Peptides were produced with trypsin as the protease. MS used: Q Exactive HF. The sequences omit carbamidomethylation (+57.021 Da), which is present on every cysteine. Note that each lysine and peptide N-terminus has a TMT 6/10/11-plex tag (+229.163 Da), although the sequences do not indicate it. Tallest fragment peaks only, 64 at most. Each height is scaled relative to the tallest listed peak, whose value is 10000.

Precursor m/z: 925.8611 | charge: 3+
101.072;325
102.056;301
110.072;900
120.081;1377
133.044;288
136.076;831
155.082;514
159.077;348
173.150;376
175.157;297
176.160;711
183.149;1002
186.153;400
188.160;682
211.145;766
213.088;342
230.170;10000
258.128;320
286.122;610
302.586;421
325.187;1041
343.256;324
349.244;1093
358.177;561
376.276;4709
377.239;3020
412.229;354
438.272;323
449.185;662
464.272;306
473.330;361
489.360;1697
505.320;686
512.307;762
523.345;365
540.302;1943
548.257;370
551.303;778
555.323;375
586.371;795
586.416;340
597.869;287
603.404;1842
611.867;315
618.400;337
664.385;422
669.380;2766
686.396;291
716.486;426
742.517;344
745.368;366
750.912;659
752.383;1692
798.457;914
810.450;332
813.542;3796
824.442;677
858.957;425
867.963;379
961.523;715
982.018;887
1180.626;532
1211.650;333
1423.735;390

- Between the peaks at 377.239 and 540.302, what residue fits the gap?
  It works out to 163.063, which fits tyrosine (Y) (residue mass 163.063).

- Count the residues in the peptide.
  A total of 17 residues.

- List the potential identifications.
  FYPDKIDYFSLDPLNIK (secure)

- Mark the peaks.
  immonium F = 120.081, immonium Y = 136.076, int(PL-CO) = 183.149, int(PL) = 211.145, int(PD) = 213.088, cleaved tag = 230.170, int(PLN) = 325.187, a1 = 349.244, y1 = 376.276, b1 = 377.239, int(PLNI) = 438.272, y2 = 489.360, a2 = 512.307, b2 = 540.302, b5(2+) = 555.323, y3 = 603.404, b6(2+) = 611.867, b7(2+) = 669.380, y4 = 716.486, b8(2+) = 750.912, b4 = 752.383, int(PDKID) = 798.457, y5 = 813.542, b9(2+) = 824.442, b10-H2O(2+) = 858.957, b10(2+) = 867.963, int(PDKIDY) = 961.523, b12(2+) = 982.018

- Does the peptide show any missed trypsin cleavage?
  1 missed: after K5.

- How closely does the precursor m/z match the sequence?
  Calculated m/z 925.8574 implies an error of +4.0 ppm.